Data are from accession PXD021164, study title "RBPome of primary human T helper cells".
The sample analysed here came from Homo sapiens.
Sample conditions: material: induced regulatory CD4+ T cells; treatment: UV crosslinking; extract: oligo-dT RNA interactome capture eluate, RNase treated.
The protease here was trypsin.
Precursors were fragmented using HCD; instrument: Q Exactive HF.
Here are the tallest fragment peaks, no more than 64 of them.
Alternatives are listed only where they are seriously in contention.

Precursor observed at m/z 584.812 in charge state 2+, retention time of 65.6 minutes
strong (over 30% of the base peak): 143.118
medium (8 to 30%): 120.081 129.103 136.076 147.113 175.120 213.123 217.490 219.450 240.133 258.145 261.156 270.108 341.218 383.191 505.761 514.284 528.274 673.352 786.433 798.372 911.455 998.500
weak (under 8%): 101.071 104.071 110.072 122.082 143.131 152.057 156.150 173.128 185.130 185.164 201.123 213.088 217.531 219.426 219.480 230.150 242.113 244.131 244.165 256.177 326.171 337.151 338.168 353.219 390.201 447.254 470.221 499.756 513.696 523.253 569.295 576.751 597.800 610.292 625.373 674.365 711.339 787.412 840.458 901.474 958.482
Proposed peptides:
1) (+57.02)-LPDLSPVENK, 65%
2) LPD(+57.02)LSPVENK, 5%
Precursor neutral mass: 1167.609 Da
Fragment ions, assuming the first: 147.113 -> y1; 261.156 -> y2; 390.201 -> y3; 673.352 -> y6; 786.433 -> y7; 901.474 -> y8; 998.500 -> y9; 499.756 -> y9++; 383.191 -> b3; 129.103 -> y1-H2O; 244.131 -> y2-NH3; 569.295 -> y5-NH3; 143.118 -> a1; 326.171 -> internal PDL